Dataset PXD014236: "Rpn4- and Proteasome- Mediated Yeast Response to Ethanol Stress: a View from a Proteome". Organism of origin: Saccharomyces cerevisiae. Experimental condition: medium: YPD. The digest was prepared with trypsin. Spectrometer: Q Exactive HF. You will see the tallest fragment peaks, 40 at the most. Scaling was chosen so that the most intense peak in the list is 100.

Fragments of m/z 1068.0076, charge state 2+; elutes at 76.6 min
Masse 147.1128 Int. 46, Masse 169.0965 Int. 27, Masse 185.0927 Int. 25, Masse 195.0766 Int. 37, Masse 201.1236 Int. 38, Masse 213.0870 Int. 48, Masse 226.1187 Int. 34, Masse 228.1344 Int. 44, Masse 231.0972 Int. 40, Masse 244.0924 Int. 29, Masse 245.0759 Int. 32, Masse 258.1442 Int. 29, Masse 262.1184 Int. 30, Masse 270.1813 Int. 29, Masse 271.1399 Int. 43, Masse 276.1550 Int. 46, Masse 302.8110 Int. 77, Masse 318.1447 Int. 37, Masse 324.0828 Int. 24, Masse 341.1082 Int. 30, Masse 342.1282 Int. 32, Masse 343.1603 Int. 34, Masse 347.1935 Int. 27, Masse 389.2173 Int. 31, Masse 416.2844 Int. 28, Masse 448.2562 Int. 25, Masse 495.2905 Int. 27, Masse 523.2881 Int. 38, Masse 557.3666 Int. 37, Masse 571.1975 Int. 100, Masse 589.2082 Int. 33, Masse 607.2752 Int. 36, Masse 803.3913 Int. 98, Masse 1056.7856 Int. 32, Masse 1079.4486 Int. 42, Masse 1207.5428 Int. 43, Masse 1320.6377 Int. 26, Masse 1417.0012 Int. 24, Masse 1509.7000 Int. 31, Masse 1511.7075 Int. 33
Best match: ETENDILLKDELDEMAEK [confident]
Calculated mass: 2133.9987 Da; Taxon: Saccharomyces cerevisiae; Precursor neutral mass: 2134.001 Da; Peptide ends: one end was not made by the enzyme
Matched peaks:
Masse 147.1128 Int. 46 <y1>, Masse 169.0965 Int. 27 <?>, Masse 185.0927 Int. 25 <?>, Masse 195.0766 Int. 37 <?>, Masse 201.1236 Int. 38 <?>, Masse 213.0870 Int. 48 <b2-18>, Masse 226.1187 Int. 34 <?>, Masse 228.1344 Int. 44 <?>, Masse 231.0972 Int. 40 <b2>, Masse 244.0924 Int. 29 <?>, Masse 245.0759 Int. 32 <?>, Masse 258.1442 Int. 29 <y2-18>, Masse 262.1184 Int. 30 <?>, Masse 270.1813 Int. 29 <?>, Masse 271.1399 Int. 43 <?>, Masse 276.1550 Int. 46 <y2>, Masse 302.8110 Int. 77 <?>, Masse 318.1447 Int. 37 <?>, Masse 324.0828 Int. 24 <?>, Masse 341.1082 Int. 30 <?>, Masse 342.1282 Int. 32 <b3-18>, Masse 343.1603 Int. 34 <internal NDI>, Masse 347.1935 Int. 27 <y3>, Masse 389.2173 Int. 31 <?>, Masse 416.2844 Int. 28 <?>, Masse 448.2562 Int. 25 <?>, Masse 495.2905 Int. 27 <?>, Masse 523.2881 Int. 38 <?>, Masse 557.3666 Int. 37 <?>, Masse 571.1975 Int. 100 <b5-18>, Masse 589.2082 Int. 33 <b5>, Masse 607.2752 Int. 36 <y5>, Masse 803.3913 Int. 98 <?>, Masse 1056.7856 Int. 32 <?>, Masse 1079.4486 Int. 42 <y9>, Masse 1207.5428 Int. 43 <y10>, Masse 1320.6377 Int. 26 <y11>, Masse 1417.0012 Int. 24 <?>, Masse 1509.7000 Int. 31 <?>, Masse 1511.7075 Int. 33 <b13-17>